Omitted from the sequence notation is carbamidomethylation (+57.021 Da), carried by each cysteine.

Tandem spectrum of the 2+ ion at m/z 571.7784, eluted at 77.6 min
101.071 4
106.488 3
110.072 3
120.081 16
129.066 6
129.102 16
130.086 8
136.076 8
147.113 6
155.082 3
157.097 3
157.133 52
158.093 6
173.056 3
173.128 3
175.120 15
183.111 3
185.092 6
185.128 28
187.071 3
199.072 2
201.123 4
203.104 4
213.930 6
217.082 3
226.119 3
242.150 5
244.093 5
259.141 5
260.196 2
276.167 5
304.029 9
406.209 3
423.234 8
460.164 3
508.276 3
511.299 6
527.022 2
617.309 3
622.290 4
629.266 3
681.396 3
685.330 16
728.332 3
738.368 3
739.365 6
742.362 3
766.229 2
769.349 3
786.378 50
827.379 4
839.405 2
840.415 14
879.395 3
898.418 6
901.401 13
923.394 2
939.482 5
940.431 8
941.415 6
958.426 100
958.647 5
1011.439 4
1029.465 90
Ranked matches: {"IAGDTDFFTR": "very high, 99%"}
PTMs: none | Formula: C51H75N13O17 | Error: +1.6 ppm | Matched intensity: 69% | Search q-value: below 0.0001 | Protein: Glycosyltransferase, group 2 family protein (HCBAA847_0324, A0AAI8QGB7) | Protein's organism: Helicobacter cinaedi
Assigned peaks:
m/z 101.071: internal-AG-CO
m/z 120.081: imm(F)
m/z 129.066: internal-AG
m/z 157.133: a(2)
m/z 158.093: y(1)-NH3
m/z 173.056: internal-GD
m/z 175.120: y(1)
m/z 185.128: b(2)
m/z 199.072: internal-DT-H2O
m/z 217.082: internal-DT
m/z 242.150: b(3)
m/z 244.093: internal-AGD
m/z 259.141: y(2)-NH3
m/z 276.167: y(2)
m/z 406.209: y(3)-NH3
m/z 423.234: y(3)
m/z 685.330: y(5)
m/z 769.349: y(6)-NH3
m/z 786.378: y(6)
m/z 901.401: y(7)
m/z 958.426: y(8)
m/z 1029.465: y(9)

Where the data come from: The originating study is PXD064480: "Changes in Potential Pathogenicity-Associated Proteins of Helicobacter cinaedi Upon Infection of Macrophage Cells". Sample species: Helicobacter cinaedi CCUG 18818 = ATCC BAA-847. The sample: strain: ATCC BAA-847. Proteins were subjected to digestion with trypsin. Instrument = Q Exactive HF.